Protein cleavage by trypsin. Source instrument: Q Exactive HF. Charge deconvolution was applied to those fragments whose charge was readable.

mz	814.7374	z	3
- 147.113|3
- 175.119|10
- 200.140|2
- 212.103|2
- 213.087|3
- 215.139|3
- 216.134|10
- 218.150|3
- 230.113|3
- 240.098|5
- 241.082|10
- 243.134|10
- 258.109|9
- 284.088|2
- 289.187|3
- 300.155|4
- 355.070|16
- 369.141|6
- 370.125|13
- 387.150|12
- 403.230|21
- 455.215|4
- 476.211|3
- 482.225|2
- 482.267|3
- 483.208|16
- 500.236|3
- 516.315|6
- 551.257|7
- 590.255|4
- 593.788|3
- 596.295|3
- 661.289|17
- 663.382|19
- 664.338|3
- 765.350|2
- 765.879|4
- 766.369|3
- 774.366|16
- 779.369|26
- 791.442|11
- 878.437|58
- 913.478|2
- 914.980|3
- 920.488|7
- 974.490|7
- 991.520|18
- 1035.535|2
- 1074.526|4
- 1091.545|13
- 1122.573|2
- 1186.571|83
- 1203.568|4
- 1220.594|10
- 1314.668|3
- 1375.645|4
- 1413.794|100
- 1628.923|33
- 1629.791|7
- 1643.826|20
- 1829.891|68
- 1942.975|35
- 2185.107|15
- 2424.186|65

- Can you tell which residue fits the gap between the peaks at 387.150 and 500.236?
  Difference 113.086, in line with leucine or isoleucine (L/I) (residue mass 113.084).

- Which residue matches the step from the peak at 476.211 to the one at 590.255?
  The distance between the peaks is 114.044, which fits the residue mass of asparagine (N), 114.043.

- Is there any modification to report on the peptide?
  Modifications to report: none.

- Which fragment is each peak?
  175.119  y1 +R
476.211  y4 +GED
590.255  y5 +N
661.289  y6 +A
974.490  y9 +TVI
1186.571  y11 +PD
593.788  y11++
1314.668  y12 +K
765.879  y14++ +ES
1643.826  y15 +L
1829.891  y17 +GE
1942.975  y18 +L
2185.107  y20 +EL
258.109  b2 +QE
387.150  b3 +E
500.236  b4 +L
240.098  b2-H2O
241.082  b2-NH3
369.141  b3-H2O
370.125  b3-NH3
482.225  b4-H2O
483.208  b4-NH3
596.295  b5-NH3
230.113  a2
213.087  int PD
215.139  int EL-CO
216.134  int SK
243.134  int EL
300.155  int LGE

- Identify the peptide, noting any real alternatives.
  QEELLGELESKPDTVIANGEDR (99%)

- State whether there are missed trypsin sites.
  Count: 0.

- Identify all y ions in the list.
  y1, y4, y5, y6, y9, y11, y12, y14, y15, y17, y18 and y20.

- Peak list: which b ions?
  b2, b3 and b4.